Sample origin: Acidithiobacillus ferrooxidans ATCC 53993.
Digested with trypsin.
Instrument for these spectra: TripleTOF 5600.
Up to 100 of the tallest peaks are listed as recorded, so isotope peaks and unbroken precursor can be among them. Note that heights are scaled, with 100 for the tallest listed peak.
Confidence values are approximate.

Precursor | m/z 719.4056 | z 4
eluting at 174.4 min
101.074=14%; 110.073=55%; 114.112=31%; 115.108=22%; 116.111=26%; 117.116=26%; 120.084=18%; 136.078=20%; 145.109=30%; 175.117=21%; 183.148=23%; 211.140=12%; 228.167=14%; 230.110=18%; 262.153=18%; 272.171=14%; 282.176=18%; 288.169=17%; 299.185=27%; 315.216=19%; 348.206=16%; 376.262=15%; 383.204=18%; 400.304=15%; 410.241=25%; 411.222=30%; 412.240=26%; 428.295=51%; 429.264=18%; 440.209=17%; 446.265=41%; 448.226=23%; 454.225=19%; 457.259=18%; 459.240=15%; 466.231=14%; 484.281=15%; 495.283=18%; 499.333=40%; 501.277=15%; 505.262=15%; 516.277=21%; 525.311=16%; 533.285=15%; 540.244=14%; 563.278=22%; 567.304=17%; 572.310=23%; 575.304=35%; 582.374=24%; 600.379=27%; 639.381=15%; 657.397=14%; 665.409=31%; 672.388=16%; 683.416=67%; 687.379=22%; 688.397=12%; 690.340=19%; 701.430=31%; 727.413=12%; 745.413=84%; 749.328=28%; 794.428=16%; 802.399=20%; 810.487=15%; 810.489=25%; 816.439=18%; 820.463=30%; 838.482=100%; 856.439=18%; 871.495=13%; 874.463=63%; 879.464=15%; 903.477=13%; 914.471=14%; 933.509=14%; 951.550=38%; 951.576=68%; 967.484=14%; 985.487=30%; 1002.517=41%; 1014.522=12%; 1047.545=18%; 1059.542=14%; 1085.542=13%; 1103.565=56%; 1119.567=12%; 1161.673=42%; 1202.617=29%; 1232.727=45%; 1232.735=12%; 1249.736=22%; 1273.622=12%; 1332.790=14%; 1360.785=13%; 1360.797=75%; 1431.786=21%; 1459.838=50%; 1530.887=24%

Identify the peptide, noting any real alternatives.
[iTRAQ4plex]-VALATTHLPLAQVAAAVTQEGLEGTLR
Match confidence: confident, 99%

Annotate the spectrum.
175.12: y1 +R; 446.27: y4 +GTL; 575.30: y5 +E; 688.40: y6 +L; 745.41: y7 +G; 874.46: y8 +E; 1002.52: y9 +Q; 1103.57: y10 +T; 1202.62: y11 +V; 816.44: y24+++; 315.22: b2 +[iTRAQ4plex]-VA; 428.30: b3 +L; 499.33: b4 +A; 600.38: b5 +T; 701.43: b6 +T; 838.48: b7 +H; 951.58: b8 +L; 1232.74: b11 +PLA; 1360.80: b12 +Q; 1459.84: b13 +V; 1530.89: b14 +A; 727.41: y7-H2O; 856.44: y8-H2O; 985.49: y9-NH3; 1085.54: y10-H2O; 582.37: b5-H2O; 683.42: b6-H2O; 820.46: b7-H2O; 672.39: b12-NH3++; 400.30: a3; 810.49: a7; 230.11: internal TQ; 110.07: immonium H; 145.11: tag ion; 114.11: reporter ion; 115.11: reporter ion; 116.11: reporter ion; 117.12: reporter ion